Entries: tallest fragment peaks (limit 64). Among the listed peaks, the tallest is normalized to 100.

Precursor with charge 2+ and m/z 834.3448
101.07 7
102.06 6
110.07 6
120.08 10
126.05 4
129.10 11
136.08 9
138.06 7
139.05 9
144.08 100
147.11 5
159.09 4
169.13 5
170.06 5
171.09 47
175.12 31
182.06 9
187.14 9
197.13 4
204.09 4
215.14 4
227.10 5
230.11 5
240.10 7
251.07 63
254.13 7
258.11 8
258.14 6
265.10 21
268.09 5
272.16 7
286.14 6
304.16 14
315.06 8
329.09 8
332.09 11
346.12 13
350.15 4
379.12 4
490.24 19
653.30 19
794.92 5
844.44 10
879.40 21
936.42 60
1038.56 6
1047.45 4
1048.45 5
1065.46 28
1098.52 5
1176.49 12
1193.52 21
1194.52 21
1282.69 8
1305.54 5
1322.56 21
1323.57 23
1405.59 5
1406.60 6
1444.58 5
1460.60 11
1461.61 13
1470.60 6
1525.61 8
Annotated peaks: 175.12 y1+ | 304.16 y2+ | 490.24 y3+ | 653.30 y4+ | 879.40 y6+ | 936.42 y7+ | 1065.46 y8+ | 1193.52 y9+ | 1322.56 y10+ | 346.12 b2+ | 1047.45 y8-H2O+ | 1176.49 y9-NH3+ | 1305.54 y10-NH3+ | 101.07 Imm-Q | 102.06 Imm-E | 136.08 Imm-Y | 159.09 Imm-W | 1048.45 y8-H2O+ M+1 | 1194.52 y9+ M+1 | 1323.57 y10+ M+1
Peptide call: (fo)-WMEQEGPEYWER
Conf.: 0.60
Runners-up: n/a

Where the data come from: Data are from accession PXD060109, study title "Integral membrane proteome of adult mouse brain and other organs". Taxon: Mus musculus. Membrane preparations extracted with 100 mM Na2CO3 pH 11, pellets solubilized in ComplexioLyte91, short SDS-PAGE, in-gel tryptic digestion; nanoLC C18 reversed-phase, LTQ Orbitrap XL (also Q Exactive HF-X), label-free quantification. Experimental condition: genotype: wild type; material: lung; extract: integral membrane fraction (carbonate-extracted); time: adult. The sample was digested using trypsin.